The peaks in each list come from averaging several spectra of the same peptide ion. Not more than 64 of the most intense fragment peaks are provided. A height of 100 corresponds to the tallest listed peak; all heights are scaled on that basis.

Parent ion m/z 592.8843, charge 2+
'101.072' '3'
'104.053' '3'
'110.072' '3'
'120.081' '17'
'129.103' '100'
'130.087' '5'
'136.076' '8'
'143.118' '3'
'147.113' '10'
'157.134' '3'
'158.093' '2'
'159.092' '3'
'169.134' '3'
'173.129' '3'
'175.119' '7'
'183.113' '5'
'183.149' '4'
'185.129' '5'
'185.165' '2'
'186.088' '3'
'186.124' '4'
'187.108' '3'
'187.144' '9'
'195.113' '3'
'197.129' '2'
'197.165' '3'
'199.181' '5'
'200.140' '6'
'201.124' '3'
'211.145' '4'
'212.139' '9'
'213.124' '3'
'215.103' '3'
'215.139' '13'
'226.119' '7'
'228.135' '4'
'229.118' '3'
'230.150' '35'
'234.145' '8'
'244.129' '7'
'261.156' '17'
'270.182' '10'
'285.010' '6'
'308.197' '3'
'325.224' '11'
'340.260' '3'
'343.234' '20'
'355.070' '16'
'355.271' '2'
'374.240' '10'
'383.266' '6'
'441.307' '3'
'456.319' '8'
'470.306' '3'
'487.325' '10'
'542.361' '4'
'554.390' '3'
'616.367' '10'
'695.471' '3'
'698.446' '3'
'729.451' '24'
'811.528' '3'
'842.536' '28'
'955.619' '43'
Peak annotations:
147.113 → y1
261.156 → y2
374.240 → y3
487.325 → y4
616.367 → y5
729.451 → y6
842.536 → y7
955.619 → y8
542.361 → y9++
230.150 → b2
343.234 → b3
456.319 → b4
698.446 → b6
811.528 → b7
129.103 → y1-H2O
130.087 → y1-NH3
244.129 → y2-NH3
212.139 → b2-H2O
213.124 → b2-NH3
325.224 → b3-H2O
200.140 → internal LN-CO
228.135 → internal LN
340.260 → internal LIL
355.271 → internal KLI
Top candidate: TKLILELLNK
Match confidence: very high
Modifications: none
Elemental formula: C55H101N13O15
Matched intensity: 65%
Bond coverage: 9 of 9

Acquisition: The sample was taken from Escherichia coli. The technique used to fragment the peptides was HCD.